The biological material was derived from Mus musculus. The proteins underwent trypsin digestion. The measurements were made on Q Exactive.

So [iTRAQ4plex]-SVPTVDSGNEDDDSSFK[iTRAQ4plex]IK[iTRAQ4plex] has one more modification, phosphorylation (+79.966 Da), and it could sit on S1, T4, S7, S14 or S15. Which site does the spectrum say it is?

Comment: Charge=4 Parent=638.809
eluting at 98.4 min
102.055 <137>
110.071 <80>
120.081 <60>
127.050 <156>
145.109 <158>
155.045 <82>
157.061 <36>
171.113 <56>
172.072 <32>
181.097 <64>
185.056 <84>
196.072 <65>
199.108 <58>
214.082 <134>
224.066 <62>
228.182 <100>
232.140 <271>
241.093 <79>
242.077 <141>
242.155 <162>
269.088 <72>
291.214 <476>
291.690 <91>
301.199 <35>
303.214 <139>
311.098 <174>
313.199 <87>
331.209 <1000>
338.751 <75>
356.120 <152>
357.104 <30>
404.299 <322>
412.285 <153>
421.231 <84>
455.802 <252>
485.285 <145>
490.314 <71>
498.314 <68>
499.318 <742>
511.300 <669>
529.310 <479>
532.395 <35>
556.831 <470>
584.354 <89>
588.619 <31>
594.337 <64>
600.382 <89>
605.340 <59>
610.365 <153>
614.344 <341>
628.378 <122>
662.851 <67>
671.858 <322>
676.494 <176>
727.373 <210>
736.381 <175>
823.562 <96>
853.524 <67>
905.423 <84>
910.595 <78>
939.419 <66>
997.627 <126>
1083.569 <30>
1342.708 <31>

Evidence: b4 at 529.310 and b5 at 628.378. Fits S7. Does not fit T4. With the modification on S7 there is a fit to b1 at 232.140, b2 at 331.209 and b4 at 529.310; with it on S1 there is not. The observation of y6 2+ at 499.318, y7 2+ at 556.831 and y8 2+ at 614.344 is consistent with S7 and inconsistent with S14. The modification is assigned to S7: [iTRAQ4plex]-SVPTVDS[Phospho]GNEDDDSSFK[iTRAQ4plex]IK[iTRAQ4plex].

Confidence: 99%
Interpreted peaks:
- imm(E), 102.055
- imm(F), 120.081
- cleaved tag, 145.109
- internal PT-CO, 171.113
- internal GN, 172.072
- internal PT-H2O, 181.097
- internal PT, 199.108
- b1, 232.140
- y1, 291.214
- a2, 303.214
- b2-H2O, 313.199
- b2, 331.209
- y3 2+, 338.751
- y2, 404.299
- y4 2+, 412.285
- y5 2+, 455.802
- y6-H2O 2+, 490.314
- y6 2+, 499.318
- b4-H2O, 511.300
- b4, 529.310
- y7 2+, 556.831
- internal SSFK[iTRAQ4plex], 594.337
- a5, 600.382
- y8-H2O 2+, 605.340
- b5-H2O, 610.365
- y8 2+, 614.344
- b5, 628.378
- y9-H2O 2+, 662.851
- y9 2+, 671.858
- y3, 676.494
- y10-H2O 2+, 727.373
- y10 2+, 736.381
- y4, 823.562
- y5, 910.595
- y6, 997.627
- y9, 1342.708